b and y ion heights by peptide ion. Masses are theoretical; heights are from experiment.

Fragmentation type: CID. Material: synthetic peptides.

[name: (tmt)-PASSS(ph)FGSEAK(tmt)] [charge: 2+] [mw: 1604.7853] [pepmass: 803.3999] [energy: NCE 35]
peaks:
327.223;1 b1+
376.276;28 y1+
398.260;17 b2+
434.242;1 y6++
447.313;31 y2+
485.292;13 b3+
517.742;3 y7++
561.258;6 y8++
572.324;9 b4+
576.355;13 y3+
604.773;6 y9++
640.292;4 y10++
663.387;12 y4+
720.409;24 y5+
739.323;100 b5+
867.477;71 y6+
943.412;4 b7+
1030.444;2 b8+
1034.476;5 y7+
1121.508;5 y8+
1159.487;8 b9+
1208.540;5 y9+
1230.524;18 b10+
1279.577;3 y10+

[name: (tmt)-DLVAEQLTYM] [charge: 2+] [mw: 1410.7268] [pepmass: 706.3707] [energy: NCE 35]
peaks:
313.122;56 y2+
345.197;33 b1+
414.169;22 y3+
458.281;11 b2+
527.253;22 y4+
557.350;33 b3+
628.387;44 b4+
655.312;22 y5+
757.429;33 b5+
784.355;33 y6+
855.392;22 y7+
885.488;44 b6+
954.460;22 y8+
998.572;56 b7+
1067.544;22 y9+
1099.620;100 b8+

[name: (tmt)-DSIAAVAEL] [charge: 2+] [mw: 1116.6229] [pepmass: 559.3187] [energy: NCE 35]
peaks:
261.145;11 y2+
332.182;40 y3+
345.197;9 b1+
431.250;13 y4+
432.229;2 b2+
502.287;24 y5+
545.313;20 b3+
573.324;5 y6+
616.350;7 b4+
686.408;2 y7+
687.387;24 b5+
773.440;4 y8+
786.456;100 b6+
857.493;36 b7+
986.536;7 b8+

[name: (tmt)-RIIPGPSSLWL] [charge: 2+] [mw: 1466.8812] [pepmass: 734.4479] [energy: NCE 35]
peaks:
318.181;6 y2+
386.271;8 b1+
432.287;2 b6++
475.803;8 b7++
499.355;11 b2+
519.319;38 b8++
575.861;72 b9++
605.329;1 y5+
612.439;63 b3+
668.901;100 b10++
702.382;7 y6+
709.492;2 b4+
759.404;1 y7+
766.514;6 b5+
856.456;56 y8+
950.598;4 b7+
969.540;5 y9+
1037.630;12 b8+
1150.715;48 b9+
1336.794;1 b10+

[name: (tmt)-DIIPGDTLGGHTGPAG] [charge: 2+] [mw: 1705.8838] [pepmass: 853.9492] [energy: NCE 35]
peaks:
244.129;1 y3+
301.151;2 y4+
345.197;29 b1+
383.696;2 y9++
402.198;7 y5+
434.220;2 y10++
458.281;20 b2+
520.244;5 y12++
539.257;5 y6+
568.770;2 y13++
571.365;58 b3+
596.279;3 y7+
625.312;4 y14++
653.300;51 y8+
668.418;3 b4+
681.854;21 y15++
703.878;45 b12++
725.440;7 b5+
732.388;27 b13++
766.384;10 y9+
780.915;28 b14++
816.433;100 b15++
867.432;16 y10+
941.514;9 b7+
1039.480;2 y12+
1054.598;12 b8+
1111.620;6 b9+
1136.533;49 y13+
1168.641;16 b10+
1249.617;6 y14+
1305.700;12 b11+
1362.701;9 y15+
1406.748;1 b12+

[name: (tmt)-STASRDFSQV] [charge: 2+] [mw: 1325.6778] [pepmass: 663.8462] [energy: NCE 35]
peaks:
246.145;1 y2+
317.202;7 b1+
333.177;1 y3+
366.714;8 b5++
376.190;3 y6++
418.250;5 b2+
424.227;63 b6++
480.245;3 y4+
489.287;15 b3+
497.761;6 b7++
505.749;2 y9++
541.277;14 b8++
576.319;14 b4+
595.272;14 y5+
605.307;100 b9++
732.420;3 b5+
751.373;3 y6+
838.405;6 y7+
847.447;4 b6+
909.442;11 y8+
994.516;3 b7+
1010.490;15 y9+
1081.548;3 b8+

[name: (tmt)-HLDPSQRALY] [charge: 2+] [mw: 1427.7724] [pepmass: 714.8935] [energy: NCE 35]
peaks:
367.229;5 b1+
480.313;4 b2+
532.296;3 b7++
567.815;2 b8++
595.340;100 b3+
624.357;15 b9++
692.393;2 b4+
834.447;100 y7+
949.474;3 y8+
1062.558;3 y9+
1063.585;2 b7+

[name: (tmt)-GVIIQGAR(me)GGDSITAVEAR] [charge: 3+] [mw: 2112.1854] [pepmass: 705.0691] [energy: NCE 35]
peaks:
246.156;11 y2+
287.192;4 b1+
375.199;3 y3+
380.222;1 y7++
386.260;8 b2+
474.267;5 y4+
481.251;1 y9++
499.344;19 b3+
509.762;2 y10++
519.835;11 b8++
545.304;4 y5+
548.345;3 b9++
576.856;2 b10++
612.428;15 b4+
623.331;3 y12++
634.370;100 b11++
646.352;13 y6+
658.849;4 y13++
677.886;21 b12++
687.360;18 y14++
734.428;16 b13++
740.487;9 b5+
751.390;58 y15++
759.436;4 y7+
784.952;14 b14++
797.508;8 b6+
807.932;16 y16++
820.470;42 b15++
846.468;73 y8+
864.474;15 y17++
868.545;14 b7+
870.004;24 b16++
914.008;9 y18++
934.526;75 b17++
961.495;5 y9+
970.044;18 b18++
1018.516;7 y10+
1038.662;3 b8+
1075.538;18 y11+
1245.655;1 y12+
1267.732;1 b11+

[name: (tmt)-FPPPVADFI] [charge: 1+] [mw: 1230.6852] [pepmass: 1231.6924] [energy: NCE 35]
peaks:
377.239;2 b1+
474.291;2 b2+
661.356;8 y6+
758.408;25 y7+
767.465;4 b5+
838.502;6 b6+
855.461;100 y8+
953.529;32 b7+
1100.598;11 b8+